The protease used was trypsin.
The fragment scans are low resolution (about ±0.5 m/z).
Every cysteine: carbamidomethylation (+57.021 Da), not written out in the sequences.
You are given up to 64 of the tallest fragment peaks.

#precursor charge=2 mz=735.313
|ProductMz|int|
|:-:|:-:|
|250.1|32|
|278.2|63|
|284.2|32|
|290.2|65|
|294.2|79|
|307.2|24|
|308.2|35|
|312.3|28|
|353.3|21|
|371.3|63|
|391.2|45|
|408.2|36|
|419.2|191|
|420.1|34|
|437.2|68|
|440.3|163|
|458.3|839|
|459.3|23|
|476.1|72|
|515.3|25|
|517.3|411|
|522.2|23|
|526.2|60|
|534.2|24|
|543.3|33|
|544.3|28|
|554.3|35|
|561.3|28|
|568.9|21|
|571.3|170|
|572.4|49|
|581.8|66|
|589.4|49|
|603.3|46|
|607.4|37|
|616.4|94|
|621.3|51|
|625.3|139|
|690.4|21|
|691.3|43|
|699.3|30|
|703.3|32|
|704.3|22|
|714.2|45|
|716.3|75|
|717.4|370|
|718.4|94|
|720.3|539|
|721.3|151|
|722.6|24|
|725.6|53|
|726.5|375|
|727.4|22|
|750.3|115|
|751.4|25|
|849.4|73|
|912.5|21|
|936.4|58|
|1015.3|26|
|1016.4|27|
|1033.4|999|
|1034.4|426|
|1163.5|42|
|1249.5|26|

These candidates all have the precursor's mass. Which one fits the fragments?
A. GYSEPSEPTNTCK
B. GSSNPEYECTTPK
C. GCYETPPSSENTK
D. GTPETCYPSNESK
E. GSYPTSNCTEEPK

The peptide is GYSEPSEPTNTCK (A). b and y ions with a match: 17 for A, 1 for B, 0 for C, 2 for D and 3 for E.

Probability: 0.99
Marked peaks: 307.2 -> y2, 308.2 -> b3, 391.2 -> y3-NH3, 408.2 -> y3, 419.2 -> b4-H2O, 437.2 -> b4, 517.3 -> y9++, 522.2 -> y4, 534.2 -> b5, 581.8 -> y10++, 603.3 -> b6-H2O, 616.4 -> y11-H2O++, 621.3 -> b6, 625.3 -> y11++, 703.3 -> y6-NH3, 720.3 -> y6, 721.3 -> y6 isotope, 726.5 -> p-H2O++, 750.3 -> b7, 751.4 -> b7 isotope, 849.4 -> y7, 936.4 -> y8, 1016.4 -> y9-NH3, 1033.4 -> y9, 1034.4 -> y9 isotope, 1163.5 -> b11, 1249.5 -> y11